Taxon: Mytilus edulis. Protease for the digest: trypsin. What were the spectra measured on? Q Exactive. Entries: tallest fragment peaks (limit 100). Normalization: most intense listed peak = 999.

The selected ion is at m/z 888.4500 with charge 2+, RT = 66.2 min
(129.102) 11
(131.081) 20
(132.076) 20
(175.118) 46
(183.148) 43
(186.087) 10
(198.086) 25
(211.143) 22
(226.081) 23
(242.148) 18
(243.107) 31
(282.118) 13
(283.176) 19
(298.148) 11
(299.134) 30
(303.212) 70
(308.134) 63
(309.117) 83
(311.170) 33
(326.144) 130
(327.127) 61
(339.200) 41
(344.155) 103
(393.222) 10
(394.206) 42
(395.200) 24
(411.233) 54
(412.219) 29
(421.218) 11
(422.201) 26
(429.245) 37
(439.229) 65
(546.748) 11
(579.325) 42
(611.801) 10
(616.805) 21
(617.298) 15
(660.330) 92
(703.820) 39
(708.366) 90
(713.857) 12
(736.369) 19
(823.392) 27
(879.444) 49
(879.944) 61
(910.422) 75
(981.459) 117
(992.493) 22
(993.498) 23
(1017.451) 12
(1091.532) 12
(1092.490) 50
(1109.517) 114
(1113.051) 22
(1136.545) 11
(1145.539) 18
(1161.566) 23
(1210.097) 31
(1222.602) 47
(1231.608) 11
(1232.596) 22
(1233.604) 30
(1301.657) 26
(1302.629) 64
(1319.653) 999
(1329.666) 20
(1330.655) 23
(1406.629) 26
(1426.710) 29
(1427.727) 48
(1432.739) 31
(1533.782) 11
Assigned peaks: 175.118 is y1 | 303.212 is y2 | 579.325 is y4 | 708.366 is y5 | 823.392 is y6 | 910.422 is y7 | 981.459 is y8 | 1109.517 is y9 | 1222.602 is y10 | 611.801 is y10++ | 1319.653 is y11 | 660.330 is y11++ | 1432.739 is y12 | 1533.782 is y13 | 186.087 is b2 | 243.107 is b3 | 344.155 is b4 | 1092.490 is y9-NH3 | 546.748 is y9-NH3++ | 1302.629 is y11-NH3 | 226.081 is b3-NH3 | 326.144 is b4-H2O | 327.127 is b4-NH3 | 439.229 is b5-H2O | 879.444 is precursor-H2O++ | 183.148 is internal IP-CO | 211.143 is internal IP | 242.148 is internal IQ | 339.200 is internal PIQ | 879.944 is precursor-H2O++ isotope
ID: QGGTIPIQASDEFEKR [0.99]
PTMs: none
Formula: C76H122N22O27
Monoisotopic mass: 1774.8850 Da
Mass error: +0.3 ppm
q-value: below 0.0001
From protein: glutamate dehydrogenase [NAD(P)(+)] (MEDL_31120, A0A8S3SAR2)
Protein positions: 479-494
Residues whose order the peaks leave open: Q1-G2, F13-E14